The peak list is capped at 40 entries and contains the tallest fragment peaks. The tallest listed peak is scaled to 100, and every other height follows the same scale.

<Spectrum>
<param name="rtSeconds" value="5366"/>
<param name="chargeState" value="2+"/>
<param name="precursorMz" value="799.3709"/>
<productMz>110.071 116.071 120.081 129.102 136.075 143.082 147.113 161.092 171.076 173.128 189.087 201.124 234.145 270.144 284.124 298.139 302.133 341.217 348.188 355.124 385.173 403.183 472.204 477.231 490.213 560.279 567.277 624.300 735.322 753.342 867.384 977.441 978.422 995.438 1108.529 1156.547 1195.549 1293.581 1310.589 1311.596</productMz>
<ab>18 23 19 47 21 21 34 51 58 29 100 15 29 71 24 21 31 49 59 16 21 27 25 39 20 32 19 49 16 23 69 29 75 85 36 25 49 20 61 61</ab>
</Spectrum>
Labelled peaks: 189.087 = b(2), 995.438 = y(8), 978.422 = y(8)-NH3, 270.144 = b(3)-H2O, 867.384 = y(7), 1311.596 = y(11) iso1, 1310.589 = y(11), 348.188 = y(3), 171.076 = b(2)-H2O, 161.092 = a(2), 624.300 = y(5), 1195.549 = y(10), 129.102 = y(1)-H2O, 477.231 = y(4), 1108.529 = y(9), 147.113 = y(1), 302.133 = internal VDS, 173.128 = internal TV-CO, 977.441 = y(8)-H2O, 234.145 = y(2), 403.183 = b(4), 472.204 = b(5)-H2O, 284.124 = internal VDS-H2O, 753.342 = y(6), 385.173 = b(4)-H2O, 490.213 = b(5), 120.081 = imm. F, 201.124 = internal TV
Best candidate: STVDSIQNEFENSK
Estimated confidence: confident
Lower-ranked matches: none close
Elemental formula: C66H104N18O28
Theoretical neutral mass: 1596.7267 Da
Precursor mass error: +0.3 ppm
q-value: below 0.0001

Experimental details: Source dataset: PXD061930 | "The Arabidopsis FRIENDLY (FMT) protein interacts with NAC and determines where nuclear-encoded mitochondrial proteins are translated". The biological material was derived from Arabidopsis thaliana. Recorded for this sample: material: seedlings; time: 8 days growth, 6 h biotin labelling; medium: liquid medium; extract: streptavidin-purified biotinylated proteins, on-bead trypsin digest. Enzyme: trypsin. Analysis was carried out on Q Exactive Plus.